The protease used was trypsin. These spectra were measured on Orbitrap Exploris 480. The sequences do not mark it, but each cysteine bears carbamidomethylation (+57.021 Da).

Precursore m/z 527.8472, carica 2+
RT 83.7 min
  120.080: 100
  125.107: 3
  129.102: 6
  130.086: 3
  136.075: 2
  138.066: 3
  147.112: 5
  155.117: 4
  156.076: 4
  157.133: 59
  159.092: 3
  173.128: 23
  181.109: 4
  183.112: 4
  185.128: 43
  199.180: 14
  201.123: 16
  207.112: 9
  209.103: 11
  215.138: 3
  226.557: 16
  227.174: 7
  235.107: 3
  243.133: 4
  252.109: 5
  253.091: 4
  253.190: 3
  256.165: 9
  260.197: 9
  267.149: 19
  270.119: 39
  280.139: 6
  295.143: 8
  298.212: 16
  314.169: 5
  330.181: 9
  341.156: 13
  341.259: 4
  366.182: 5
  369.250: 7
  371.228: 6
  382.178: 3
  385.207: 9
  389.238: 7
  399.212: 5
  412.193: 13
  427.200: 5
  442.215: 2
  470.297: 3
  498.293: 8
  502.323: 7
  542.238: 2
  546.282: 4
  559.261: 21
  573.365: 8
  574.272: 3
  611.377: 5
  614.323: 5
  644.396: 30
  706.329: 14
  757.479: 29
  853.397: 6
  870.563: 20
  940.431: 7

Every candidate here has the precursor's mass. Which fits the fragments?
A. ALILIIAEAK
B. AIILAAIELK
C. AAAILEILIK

B
Looking at matched b and y ions, we get 6 for A, 10 for B and 2 for C.

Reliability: 0.99
Peak identities: 129.10 (y1-H2O+) | 130.09 (y1-NH3+) | 147.11 (y1+) | 157.13 (a2+) | 185.13 (b2+) | 256.17 (int LAA) | 260.20 (y2+) | 298.21 (b3+) | 314.17 (int AIE) | 369.25 (int ILAA) | 371.23 (y3-H2O+) | 385.21 (int AAIE) | 389.24 (y3+) | 502.32 (y4+) | 573.37 (y5+) | 644.40 (y6+) | 757.48 (y7+) | 870.56 (y8+)